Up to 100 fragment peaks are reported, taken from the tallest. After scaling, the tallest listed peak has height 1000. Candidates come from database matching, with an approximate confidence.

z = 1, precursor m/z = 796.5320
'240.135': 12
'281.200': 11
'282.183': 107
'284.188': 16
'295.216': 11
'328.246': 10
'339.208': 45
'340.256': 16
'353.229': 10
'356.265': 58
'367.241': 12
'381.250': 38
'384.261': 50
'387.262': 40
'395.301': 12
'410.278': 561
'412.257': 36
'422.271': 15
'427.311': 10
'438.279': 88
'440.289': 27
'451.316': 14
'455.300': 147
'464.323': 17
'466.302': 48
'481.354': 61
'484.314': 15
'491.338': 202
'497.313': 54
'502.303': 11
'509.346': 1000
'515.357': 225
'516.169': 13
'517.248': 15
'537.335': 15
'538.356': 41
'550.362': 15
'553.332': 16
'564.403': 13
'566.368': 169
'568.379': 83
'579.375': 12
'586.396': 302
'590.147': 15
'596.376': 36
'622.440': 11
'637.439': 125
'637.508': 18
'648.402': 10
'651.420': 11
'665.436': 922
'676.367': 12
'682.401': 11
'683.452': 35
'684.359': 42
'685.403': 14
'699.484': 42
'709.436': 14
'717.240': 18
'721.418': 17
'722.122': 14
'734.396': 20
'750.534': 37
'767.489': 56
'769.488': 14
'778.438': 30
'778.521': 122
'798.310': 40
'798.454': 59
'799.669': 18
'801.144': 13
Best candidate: PIAKVGVL [0.99]
Molecular formula: C38H69N9O9
Precursor error: +3.6 ppm
Explained intensity: 72%
Backbone bonds with an ion: 7 of 7
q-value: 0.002
Protein's organism: Homo sapiens
Neutral mass: 795.525 Da
Stretches of unproven order: none
Explained peaks:
387.26  y(4)
515.36  y(5)
586.40  y(6)
699.48  y(7)
282.18  b(3)
410.28  b(4)
509.35  b(5)
566.37  b(6)
665.44  b(7)
491.34  b(5)-H2O
481.35  a(5)
637.44  a(7)
778.52  precursor-H2O
384.26  internal-KVGV

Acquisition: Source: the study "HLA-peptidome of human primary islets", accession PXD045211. The biological source of the sample is Homo sapiens. Sample details: material: pancreatic islets; clinical group: non-diabetic donor; treatment: none (untreated); extract: HLA class I-bound peptides (W6/32 immunoprecipitation). Digestion protocol: none (no protease). Source instrument: timsTOF SCP.